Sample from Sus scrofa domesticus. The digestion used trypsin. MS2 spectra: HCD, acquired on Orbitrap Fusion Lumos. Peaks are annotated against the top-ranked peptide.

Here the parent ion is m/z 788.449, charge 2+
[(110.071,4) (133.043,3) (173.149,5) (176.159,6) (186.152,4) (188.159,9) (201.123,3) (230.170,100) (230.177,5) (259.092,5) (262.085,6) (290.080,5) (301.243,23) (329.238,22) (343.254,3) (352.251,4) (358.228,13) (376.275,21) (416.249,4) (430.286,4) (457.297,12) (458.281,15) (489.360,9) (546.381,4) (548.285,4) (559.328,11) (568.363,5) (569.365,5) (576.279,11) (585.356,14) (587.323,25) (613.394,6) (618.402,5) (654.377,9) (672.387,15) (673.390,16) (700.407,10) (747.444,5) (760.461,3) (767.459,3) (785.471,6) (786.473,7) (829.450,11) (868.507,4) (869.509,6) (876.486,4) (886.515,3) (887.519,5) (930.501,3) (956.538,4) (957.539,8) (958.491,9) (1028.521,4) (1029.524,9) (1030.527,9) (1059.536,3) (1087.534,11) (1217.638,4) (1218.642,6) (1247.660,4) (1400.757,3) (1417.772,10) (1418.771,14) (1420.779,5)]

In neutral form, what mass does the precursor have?
It is 1574.883 Da, since (m/z − 1.00728) × 2 gives that value.

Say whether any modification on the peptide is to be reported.
Yes, report a TMT 6/10/11-plex tag on the N-terminus and a TMT 6/10/11-plex tag on K9.

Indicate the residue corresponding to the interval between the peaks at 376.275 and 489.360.
The observed gap, 113.085, agrees with the residue mass of leucine or isoleucine (L/I), 113.084.

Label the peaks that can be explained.
mz,ion
376.275,y1 +K(+229.16)
489.360,y2 +L
618.402,y3 +E
747.444,y4 +E
876.486,y5 +E
1247.660,y8 +EEI
329.238,b1 +(+229.16)-V
458.281,b2 +E
587.323,b3 +E
700.407,b4 +I
829.450,b5 +E
958.491,b6 +E
1087.534,b7 +E
301.243,a1
430.286,a2
559.328,a3
930.501,a6
1059.536,a7
230.170,intact tag

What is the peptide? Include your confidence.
{"(+229.16)-VEEIEEELK(+229.16)": "99%"}

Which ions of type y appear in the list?
y1, y2, y3, y4, y5 and y8.

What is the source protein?
Arylamine N-acetyltransferase 1 (LOC100511905, A0A8D1Z5J1), residues 304 to 312 (other genes whose proteins hold it: 11).

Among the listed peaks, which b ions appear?
b1, b2, b3, b4, b5, b6 and b7.

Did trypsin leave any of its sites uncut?
Missed cleavages: none.